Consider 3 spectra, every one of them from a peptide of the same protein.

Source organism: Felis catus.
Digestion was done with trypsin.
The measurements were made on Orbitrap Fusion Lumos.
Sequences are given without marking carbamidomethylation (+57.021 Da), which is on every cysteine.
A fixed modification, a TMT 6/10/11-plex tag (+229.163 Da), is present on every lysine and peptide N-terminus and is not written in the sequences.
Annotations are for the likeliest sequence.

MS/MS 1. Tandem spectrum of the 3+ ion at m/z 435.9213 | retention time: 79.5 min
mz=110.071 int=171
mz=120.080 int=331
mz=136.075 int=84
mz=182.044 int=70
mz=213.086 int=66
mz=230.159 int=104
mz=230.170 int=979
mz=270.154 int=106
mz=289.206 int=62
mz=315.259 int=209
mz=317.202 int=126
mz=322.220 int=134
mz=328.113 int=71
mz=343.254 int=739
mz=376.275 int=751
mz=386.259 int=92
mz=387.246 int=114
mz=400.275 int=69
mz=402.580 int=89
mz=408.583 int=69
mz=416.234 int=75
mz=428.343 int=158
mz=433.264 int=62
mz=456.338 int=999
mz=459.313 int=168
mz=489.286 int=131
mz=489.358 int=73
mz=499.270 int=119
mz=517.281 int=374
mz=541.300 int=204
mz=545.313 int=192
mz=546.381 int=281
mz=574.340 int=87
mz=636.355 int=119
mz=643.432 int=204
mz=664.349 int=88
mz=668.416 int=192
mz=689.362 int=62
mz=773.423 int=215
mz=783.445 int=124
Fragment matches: 376.275 y1 | 343.254 b1 | 456.338 b2 | 668.416 b4 | 783.445 b5 | 459.313 y2-CH4SO | 574.340 y3-CH4SO | 689.362 y4-CH4SO | 315.259 a1 | 428.343 a2 | 328.113 int. PDD | 230.170 whole tag
Sequence: LLPDDM[Oxidation]K
Certainty: 0.98
Lower-ranked matches: none in contention

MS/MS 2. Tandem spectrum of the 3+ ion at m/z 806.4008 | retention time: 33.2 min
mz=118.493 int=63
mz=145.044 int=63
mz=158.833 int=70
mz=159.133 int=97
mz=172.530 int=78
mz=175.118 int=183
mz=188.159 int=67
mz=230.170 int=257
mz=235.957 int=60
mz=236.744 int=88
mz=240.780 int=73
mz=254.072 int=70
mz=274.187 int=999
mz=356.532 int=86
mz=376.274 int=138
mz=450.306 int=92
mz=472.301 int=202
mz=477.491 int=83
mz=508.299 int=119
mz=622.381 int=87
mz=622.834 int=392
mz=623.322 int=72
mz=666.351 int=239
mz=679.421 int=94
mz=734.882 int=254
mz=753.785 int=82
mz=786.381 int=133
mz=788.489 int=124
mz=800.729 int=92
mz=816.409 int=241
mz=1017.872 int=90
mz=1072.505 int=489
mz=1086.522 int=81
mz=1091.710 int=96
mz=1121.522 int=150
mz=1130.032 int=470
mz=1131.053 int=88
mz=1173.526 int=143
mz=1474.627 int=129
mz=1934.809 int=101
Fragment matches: 175.118 y1 | 274.187 y2 | 786.381 y6 | 1173.526 y9 | 508.299 b6++ | 622.834 b8++ | 666.351 b9++ | 734.882 b10++ | 816.409 b11++ | 1072.505 b15++ | 800.729 precursor-NH3+++ | 230.170 whole tag
Sequence: GAGQKDNDSHYYFSDVR
Certainty: 0.99
Lower-ranked matches: none in contention

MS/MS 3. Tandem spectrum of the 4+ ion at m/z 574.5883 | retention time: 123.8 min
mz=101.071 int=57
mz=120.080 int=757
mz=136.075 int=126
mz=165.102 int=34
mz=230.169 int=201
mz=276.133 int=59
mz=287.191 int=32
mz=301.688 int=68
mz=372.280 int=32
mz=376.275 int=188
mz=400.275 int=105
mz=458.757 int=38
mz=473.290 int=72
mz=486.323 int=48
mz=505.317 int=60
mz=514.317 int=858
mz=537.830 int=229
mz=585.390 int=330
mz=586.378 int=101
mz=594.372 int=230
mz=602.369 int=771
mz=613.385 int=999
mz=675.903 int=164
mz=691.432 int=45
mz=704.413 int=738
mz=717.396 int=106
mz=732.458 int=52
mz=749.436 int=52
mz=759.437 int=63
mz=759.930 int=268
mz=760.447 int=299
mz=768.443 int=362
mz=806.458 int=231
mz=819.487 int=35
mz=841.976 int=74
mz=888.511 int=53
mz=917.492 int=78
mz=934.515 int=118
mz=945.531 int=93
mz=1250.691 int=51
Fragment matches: 376.275 y1 | 505.317 y2 | 602.369 y3 | 301.688 y3++ | 717.396 y4 | 537.830 y5++ | 594.372 y6++ | 675.903 y7++ | 704.413 y8++ | 768.443 y9++ | 841.976 y10++ | 287.191 b1 | 400.275 b2 | 514.317 b3 | 613.385 b4 | 760.447 b5 | 888.511 b6 | 945.531 b7 | 759.437 y9-H2O++ | 759.930 y9-NH3++ | 372.280 a2 | 486.323 a3 | 585.390 a4 | 732.458 a5 | 276.133 int. FQ | 473.290 int. KD | 586.378 int. LKD | 691.432 int. GYLK | 749.436 int. YLKD | 101.071 imm. Q | 120.080 imm. F | 136.075 imm. Y | 230.169 whole tag
Sequence: GINVFQGYLKDPEK
Certainty: 0.99
Lower-ranked matches: none in contention

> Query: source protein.
Long-chain-fatty-acid--CoA ligase (ACSL5, A0ABI7W132).

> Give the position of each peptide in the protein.
GAGQKDNDSHYYFSDVR (112-128), LLPDDMK (388-394), GINVFQGYLKDPEK (550-563).

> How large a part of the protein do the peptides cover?
38 of 736 residues covered (5%).